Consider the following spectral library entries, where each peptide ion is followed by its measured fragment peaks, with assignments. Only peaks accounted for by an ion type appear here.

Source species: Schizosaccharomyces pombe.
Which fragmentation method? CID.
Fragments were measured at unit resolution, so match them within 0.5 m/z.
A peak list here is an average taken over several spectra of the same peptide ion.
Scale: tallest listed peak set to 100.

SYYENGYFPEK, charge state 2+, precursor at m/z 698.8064
223.10 : 14 <a2>, 251.10 : 17 <b2>, 276.20 : 16 <y2>, 373.20 : 100 <y3>, 414.30 : 14 <b3>, 520.30 : 64 <y4>, 574.10 : 51 <y9++>, 657.20 : 18 <b5>, 683.30 : 13 <y5>, 740.30 : 33 <y6>
854.30 : 50 <y7>, 855.30 : 25 <y7 isotope>, 860.40 : 33 <b7-NH3>, 877.20 : 16 <b7>, 983.50 : 39 <y8>, 1006.30 : 37 <b8-H2O>, 1024.30 : 40 <b8>, 1025.40 : 28 <b8 isotope>, 1129.50 : 17 <y9-NH3>, 1146.50 : 79 <y9>
1147.60 : 40 <y9 isotope>, 1250.50 : 16 <b10>
Estimated probability: 0.99

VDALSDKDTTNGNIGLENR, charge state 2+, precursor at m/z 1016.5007
418.40 : 5 <y3>, 588.30 : 28 <y5>, 589.30 : 5 <y5 isotope>, 601.20 : 7 <b6>, 701.50 : 11 <y6>, 707.50 : 9 <y13-H2O++>, 711.20 : 4 <b7-H2O>, 716.50 : 14 <y13++>, 774.30 : 9 <y14++>, 815.60 : 12 <y7>
817.60 : 9 <y15++>, 826.50 : 8 <b8-H2O>, 844.50 : 15 <b8>, 855.30 : 5 <y8-NH3>, 872.50 : 36 <y8>, 873.80 : 10 <y16++>, 900.70 : 36 <y17-H2O++>, 909.60 : 100 <y17++>, 986.40 : 17 <y9>, 987.60 : 9 <y9 isotope>
1007.50 : 9 <parent-H2O++>, 1087.50 : 13 <y10>, 1088.40 : 8 <y10 isotope>, 1143.40 : 5 <b11-NH3>, 1171.60 : 7 <y11-NH3>, 1188.50 : 45 <y11>, 1189.60 : 20 <y11 isotope>, 1286.50 : 7 <y12-NH3>, 1287.40 : 6 <y12-NH3 isotope>, 1303.50 : 36 <y12>
1304.50 : 19 <y12 isotope>, 1414.70 : 4 <y13-NH3>, 1431.70 : 20 <y13>, 1432.70 : 11 <y13 isotope>, 1444.60 : 9 <b14>, 1546.70 : 6 <y14>, 1547.70 : 5 <y14 isotope>, 1616.80 : 6 <y15-NH3>, 1633.70 : 7 <y15>, 1743.80 : 4 <b17>
1745.00 : 5 <b17 isotope>
Estimated probability: 0.99

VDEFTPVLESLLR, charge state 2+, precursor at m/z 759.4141
344.30 : 4 <b3>, 488.40 : 13 <y4>, 574.30 : 18 <b5-H2O>, 592.30 : 12 <b5>, 617.40 : 9 <y5>, 643.40 : 9 <y11-H2O++>, 671.40 : 7 <b6-H2O>, 730.20 : 10 <y6>, 750.70 : 17 <parent-H2O++>, 926.50 : 100 <y8>
927.60 : 22 <y8 isotope>, 1027.60 : 28 <y9>, 1028.70 : 8 <y9 isotope>, 1030.30 : 8 <b9>, 1174.60 : 8 <y10>, 1230.60 : 4 <b11>, 1343.60 : 5 <b12>
Estimated probability: 0.99